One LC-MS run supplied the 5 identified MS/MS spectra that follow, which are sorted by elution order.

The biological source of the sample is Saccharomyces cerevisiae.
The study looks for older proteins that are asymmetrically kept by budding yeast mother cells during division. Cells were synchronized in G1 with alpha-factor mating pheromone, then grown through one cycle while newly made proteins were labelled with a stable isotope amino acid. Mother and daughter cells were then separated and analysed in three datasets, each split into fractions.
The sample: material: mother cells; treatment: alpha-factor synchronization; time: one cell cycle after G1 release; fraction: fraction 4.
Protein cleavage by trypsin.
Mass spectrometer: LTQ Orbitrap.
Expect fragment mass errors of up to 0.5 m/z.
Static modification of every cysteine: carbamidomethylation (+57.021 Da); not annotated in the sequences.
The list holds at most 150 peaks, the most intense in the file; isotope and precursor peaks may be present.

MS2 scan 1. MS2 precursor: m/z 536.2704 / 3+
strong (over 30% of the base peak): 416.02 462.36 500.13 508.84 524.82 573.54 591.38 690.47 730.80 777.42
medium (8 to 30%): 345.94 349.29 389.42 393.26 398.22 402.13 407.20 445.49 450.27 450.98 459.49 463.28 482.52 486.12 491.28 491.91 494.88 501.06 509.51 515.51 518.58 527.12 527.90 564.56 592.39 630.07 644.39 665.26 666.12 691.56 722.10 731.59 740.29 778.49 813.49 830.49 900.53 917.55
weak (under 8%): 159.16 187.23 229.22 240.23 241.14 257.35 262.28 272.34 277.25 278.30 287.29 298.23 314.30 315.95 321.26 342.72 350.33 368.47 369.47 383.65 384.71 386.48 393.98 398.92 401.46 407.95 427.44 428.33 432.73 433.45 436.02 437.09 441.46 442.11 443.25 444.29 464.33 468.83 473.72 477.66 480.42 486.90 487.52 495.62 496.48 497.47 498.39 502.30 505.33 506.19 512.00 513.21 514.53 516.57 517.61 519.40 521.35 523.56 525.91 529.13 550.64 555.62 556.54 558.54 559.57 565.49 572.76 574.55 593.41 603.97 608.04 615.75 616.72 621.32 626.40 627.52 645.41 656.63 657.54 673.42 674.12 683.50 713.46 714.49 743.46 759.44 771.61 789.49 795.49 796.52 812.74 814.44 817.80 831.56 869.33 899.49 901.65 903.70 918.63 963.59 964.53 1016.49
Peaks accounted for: 262.28 is y2 +DK, 349.29 is y3 +S, 462.36 is y4 +I, 591.38 is y5 +E, 690.47 is y6 +V, 345.94 is y6^2, 777.42 is y7 +S, 389.42 is y7^2, 963.59 is y8 +W, 482.52 is y8^2, 257.35 is b2 +KK, 515.51 is b4 +EE, 644.39 is b5 +E, 830.49 is b6 +W, 416.02 is b6^2, 917.55 is b7 +S, 459.49 is b7^2, 508.84 is b8^2 +V, 573.54 is b9^2 +E, 630.07 is b10^2 +I, 730.80 is b12^2 +SD, 626.40 is b5-H2O, 813.49 is b6-NH3, 900.53 is b7-NH3, 450.27 is b7-H2O^2, 564.56 is b9-H2O^2, 722.10 is b12-H2O^2, 159.16 is Imm-W, 350.33 is y3 13C, 463.28 is y4 13C, 516.57 is b4 13C, 592.39 is y5 13C, 645.41 is b5 13C, 691.56 is y6 13C, 778.49 is y7 13C, 814.44 is b6-NH3 13C, 831.56 is b6 13C, 901.65 is b7-NH3 13C, 918.63 is b7 13C, 964.53 is y8 13C
Potential peptides:
* KKEEEWSVEISDK (confidence 99%)
Formula: C70H111N17O26
Mass error: +0.5 ppm
Neutral mass: 1605.789 Da

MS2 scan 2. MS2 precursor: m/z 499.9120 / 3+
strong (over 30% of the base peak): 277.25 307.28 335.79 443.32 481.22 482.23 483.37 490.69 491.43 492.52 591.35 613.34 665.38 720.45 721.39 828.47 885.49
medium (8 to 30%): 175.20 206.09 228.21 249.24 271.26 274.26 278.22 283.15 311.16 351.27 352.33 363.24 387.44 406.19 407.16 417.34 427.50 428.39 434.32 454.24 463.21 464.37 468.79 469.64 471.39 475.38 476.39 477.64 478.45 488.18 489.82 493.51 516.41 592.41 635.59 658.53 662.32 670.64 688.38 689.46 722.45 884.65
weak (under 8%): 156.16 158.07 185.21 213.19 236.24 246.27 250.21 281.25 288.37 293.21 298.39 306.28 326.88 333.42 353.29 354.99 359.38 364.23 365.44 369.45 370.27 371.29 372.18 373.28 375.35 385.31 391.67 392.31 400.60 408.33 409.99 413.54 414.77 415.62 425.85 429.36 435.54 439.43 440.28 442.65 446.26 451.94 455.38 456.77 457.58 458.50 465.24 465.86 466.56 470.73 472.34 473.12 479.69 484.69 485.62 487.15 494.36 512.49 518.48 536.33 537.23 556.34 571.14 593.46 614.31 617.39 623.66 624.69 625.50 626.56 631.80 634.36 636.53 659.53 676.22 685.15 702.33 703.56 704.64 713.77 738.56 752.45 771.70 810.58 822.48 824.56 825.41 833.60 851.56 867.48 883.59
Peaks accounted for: 175.20 is y1 +R, 274.26 is y2 +V, 387.44 is y3 +I, 516.41 is y4 +E, 307.28 is y5^2 +P, 670.64 is y6 +G, 335.79 is y6^2, 833.60 is y7 +Y, 417.34 is y7^2, 482.23 is y8^2 +E, 536.33 is b4, 665.38 is b5 +E, 828.47 is b6 +Y, 885.49 is b7 +G, 443.32 is b7^2, 662.32 is b11^2, 434.32 is b7-H2O^2, 537.23 is b4 13C
Potential peptides:
* KDYEEYGPEIVR (confidence 99%)
Formula: C67H100N16O23
Mass error: -0.4 ppm
Neutral mass: 1496.714 Da

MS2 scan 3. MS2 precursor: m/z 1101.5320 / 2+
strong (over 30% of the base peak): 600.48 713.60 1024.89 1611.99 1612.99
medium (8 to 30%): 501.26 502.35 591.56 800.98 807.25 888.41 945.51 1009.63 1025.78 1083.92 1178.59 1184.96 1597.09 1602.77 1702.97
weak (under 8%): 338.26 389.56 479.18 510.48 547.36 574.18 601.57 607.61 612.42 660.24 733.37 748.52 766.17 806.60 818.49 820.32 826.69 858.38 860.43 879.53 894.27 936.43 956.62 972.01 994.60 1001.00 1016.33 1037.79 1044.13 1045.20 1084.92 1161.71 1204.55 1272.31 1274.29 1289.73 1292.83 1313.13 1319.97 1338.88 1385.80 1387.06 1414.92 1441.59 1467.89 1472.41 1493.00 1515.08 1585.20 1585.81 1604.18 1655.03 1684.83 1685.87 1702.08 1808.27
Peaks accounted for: 338.26 is y2 +YR, 501.26 is y3 +Y, 600.48 is y4 +V, 713.60 is y5 +I, 826.69 is y6 +L, 1024.89 is y8 +PT, 1184.96 is y9 +C, 1385.80 is y11 +SN, 1515.08 is y12 +E, 1611.99 is y13 +P, 806.60 is y13^2, 888.41 is y14^2 +Y, 1009.63 is y16^2 +EN, 591.56 is b5, 1178.59 is b10, 1602.77 is b14, 1702.08 is b15 +V, 1161.71 is b10-NH3, 1585.81 is b14-NH3, 1684.83 is b15-NH3, 502.35 is y3 13C, 601.57 is y4 13C, 1025.78 is y8 13C, 1612.99 is y13 13C
Potential peptides:
* AIENYPESNCPTLIVYYR (confidence 99%)
Formula: C99H148N24O31S
Mass error: +1.4 ppm
Neutral mass: 2201.049 Da

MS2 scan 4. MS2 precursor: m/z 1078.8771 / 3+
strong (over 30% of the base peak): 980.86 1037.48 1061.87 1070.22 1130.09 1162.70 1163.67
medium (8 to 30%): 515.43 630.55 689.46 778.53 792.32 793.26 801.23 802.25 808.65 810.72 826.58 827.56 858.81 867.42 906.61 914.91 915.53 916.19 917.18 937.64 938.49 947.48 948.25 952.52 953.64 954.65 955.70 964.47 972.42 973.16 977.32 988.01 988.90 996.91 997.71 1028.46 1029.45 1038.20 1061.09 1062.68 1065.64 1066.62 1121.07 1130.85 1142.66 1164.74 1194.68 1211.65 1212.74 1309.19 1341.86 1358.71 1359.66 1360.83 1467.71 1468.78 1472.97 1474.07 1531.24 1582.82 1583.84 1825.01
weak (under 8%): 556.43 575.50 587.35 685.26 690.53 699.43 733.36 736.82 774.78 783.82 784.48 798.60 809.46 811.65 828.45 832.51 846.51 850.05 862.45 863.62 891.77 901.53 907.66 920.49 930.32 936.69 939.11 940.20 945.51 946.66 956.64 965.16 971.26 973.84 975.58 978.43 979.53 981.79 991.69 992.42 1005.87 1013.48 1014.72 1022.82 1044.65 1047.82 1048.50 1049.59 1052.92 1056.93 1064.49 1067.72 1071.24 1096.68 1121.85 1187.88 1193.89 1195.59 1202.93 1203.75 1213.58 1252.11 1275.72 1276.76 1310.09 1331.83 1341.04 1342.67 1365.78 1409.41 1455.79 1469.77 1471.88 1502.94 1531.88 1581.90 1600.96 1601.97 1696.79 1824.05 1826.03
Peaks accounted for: 784.48 is y6, 952.52 is y8 +PA, 1065.64 is y9 +L, 1162.70 is y10 +P, 1275.72 is y11 +L, 1502.94 is y13 +VQ, 808.65 is y14^2 +I, 1130.09 is y20^2, 733.36 is b6, 862.45 is b7 +E, 1211.65 is b10 +DPH, 810.72 is b14^2, 980.86 is b17^2 +IVQ, 1037.48 is b18^2 +L, 1531.24 is b27^2, 1194.68 is b10-NH3, 953.64 is y8 13C, 1163.67 is y10 13C, 1195.59 is b10-NH3 13C, 1212.74 is b10 13C, 1276.76 is y11 13C
Potential peptides:
* YVDQLNEDPHTHGIIVQLPLPAHLDEDR (confidence 90%)
Formula: C143H220N40O46
Mass error: -0.3 ppm
Neutral mass: 3233.609 Da

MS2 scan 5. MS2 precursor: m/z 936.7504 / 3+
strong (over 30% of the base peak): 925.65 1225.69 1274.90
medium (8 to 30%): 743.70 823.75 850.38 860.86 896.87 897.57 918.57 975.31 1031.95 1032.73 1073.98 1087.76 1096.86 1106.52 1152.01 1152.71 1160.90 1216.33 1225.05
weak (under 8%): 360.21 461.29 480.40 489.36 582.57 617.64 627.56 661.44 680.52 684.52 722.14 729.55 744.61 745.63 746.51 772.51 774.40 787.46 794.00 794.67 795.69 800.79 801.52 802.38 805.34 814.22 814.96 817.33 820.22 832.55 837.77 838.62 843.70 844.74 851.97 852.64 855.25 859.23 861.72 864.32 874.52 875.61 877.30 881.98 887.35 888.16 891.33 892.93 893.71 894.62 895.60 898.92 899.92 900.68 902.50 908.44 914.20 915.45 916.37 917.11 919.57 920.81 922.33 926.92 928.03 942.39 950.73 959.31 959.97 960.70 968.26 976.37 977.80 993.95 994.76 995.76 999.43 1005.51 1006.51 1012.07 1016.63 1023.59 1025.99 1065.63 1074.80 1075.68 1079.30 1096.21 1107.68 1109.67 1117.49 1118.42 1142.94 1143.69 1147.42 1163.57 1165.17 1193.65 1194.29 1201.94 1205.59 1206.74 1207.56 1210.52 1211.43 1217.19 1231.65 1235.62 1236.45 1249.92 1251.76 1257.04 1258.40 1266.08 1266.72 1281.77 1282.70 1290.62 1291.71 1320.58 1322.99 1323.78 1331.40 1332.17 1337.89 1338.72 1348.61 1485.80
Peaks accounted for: 874.52 is y7, 1005.51 is y8 +M, 1106.52 is y9 +T, 1235.62 is y10 +E, 743.70 is y12^2 +HL, 823.75 is y13^2 +C, 896.87 is y14^2 +F, 925.65 is y15^2 +G, 975.31 is y16^2 +V, 1031.95 is y17^2 +N, 1096.86 is y18^2 +E, 1160.90 is y19^2 +Q, 1225.05 is y20^2 +E, 1274.90 is y21^2 +V, 850.38 is y21^3, 746.51 is b6, 1016.63 is b9 +NVG, 851.97 is b14^2, 902.50 is b15^2 +T, 999.43 is b9-NH3, 1087.76 is y18-H2O^2 or y18-NH3^2, 1216.33 is y20-H2O^2 or y20-NH3^2, 875.61 is y7 13C, 1006.51 is y8 13C, 1107.68 is y9 13C, 1236.45 is y10 13C
Potential peptides:
* FIVEQENVGFCHLETMSCFGEFK (confidence 99%)
Formula: C125H182N30O38S3
Mass error: -3.5 ppm
Neutral mass: 2807.229 Da